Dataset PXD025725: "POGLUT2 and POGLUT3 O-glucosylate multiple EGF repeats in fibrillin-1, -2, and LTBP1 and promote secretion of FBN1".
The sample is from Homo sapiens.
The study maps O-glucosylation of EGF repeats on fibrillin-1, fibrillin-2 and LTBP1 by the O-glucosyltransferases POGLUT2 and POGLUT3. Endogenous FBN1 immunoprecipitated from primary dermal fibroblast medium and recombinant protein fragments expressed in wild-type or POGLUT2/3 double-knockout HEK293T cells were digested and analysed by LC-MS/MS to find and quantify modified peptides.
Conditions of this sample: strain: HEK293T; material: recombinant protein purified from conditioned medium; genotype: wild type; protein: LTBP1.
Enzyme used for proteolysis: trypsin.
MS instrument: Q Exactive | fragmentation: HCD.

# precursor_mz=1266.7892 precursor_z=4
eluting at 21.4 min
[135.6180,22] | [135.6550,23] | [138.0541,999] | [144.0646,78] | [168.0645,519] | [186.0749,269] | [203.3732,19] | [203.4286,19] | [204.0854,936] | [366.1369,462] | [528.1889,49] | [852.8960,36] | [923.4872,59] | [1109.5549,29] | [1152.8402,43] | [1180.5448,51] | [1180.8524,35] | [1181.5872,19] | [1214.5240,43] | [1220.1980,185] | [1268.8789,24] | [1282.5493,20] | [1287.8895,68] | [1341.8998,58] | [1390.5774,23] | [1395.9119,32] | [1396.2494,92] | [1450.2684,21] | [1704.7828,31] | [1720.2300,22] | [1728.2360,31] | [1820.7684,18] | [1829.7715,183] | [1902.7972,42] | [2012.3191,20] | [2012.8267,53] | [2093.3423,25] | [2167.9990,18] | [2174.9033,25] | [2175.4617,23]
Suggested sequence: no peptide assigned
Observed mass: 5063.128 Da